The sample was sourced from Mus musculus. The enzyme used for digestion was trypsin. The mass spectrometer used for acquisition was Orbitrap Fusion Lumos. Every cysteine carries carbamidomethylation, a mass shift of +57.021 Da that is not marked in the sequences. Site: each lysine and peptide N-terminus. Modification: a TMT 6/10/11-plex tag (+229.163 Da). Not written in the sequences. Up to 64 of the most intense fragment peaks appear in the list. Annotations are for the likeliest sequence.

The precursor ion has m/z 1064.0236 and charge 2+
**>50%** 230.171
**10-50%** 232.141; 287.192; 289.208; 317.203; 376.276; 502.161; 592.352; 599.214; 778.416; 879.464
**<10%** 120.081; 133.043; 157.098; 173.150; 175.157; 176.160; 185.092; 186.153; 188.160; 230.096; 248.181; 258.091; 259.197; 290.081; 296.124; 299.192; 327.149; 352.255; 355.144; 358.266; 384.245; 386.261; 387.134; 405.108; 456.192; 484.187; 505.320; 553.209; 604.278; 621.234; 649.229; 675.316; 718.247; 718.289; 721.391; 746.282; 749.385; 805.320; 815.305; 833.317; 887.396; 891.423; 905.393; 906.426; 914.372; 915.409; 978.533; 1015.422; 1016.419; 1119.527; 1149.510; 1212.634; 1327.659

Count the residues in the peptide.
15 residues in total.

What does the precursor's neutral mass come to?
Multiplying (m/z − 1.00728) by 2 gives a neutral mass of 2126.033 Da.

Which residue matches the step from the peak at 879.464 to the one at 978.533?
Gap: 99.069 | Match: valine (V) | Residue mass: 99.068

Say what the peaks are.
mz,ion
376.276,y1
505.320,y2
592.352,y3
721.391,y4
778.416,y5
879.464,y6
978.533,y7
1212.634,y9
1327.659,y10
317.203,b1
915.409,b6
1149.510,b8
358.266,y1-H2O
289.208,a1
386.261,a2
355.144,internal PPC
387.134,internal PCE
405.108,internal CED
484.187,internal PPCE
502.161,internal PCED
599.214,internal PPCED
649.229,internal PCEDF
746.282,internal PPCEDF
120.081,immonium F
133.043,immonium C(cam)
230.171,cleaved tag

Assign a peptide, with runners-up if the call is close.
SPPCEDFSVTGESEK (99%)

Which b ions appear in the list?
b1, b6 and b8.

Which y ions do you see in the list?
y1, y2, y3, y4, y5, y6, y7, y9 and y10.

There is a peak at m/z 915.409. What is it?
m/z 915.409 = b6; the first 6 residues (SPPCED), charge 1+.

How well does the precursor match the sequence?
The deviation from the calculated m/z of 1064.0194 is +3.9 ppm.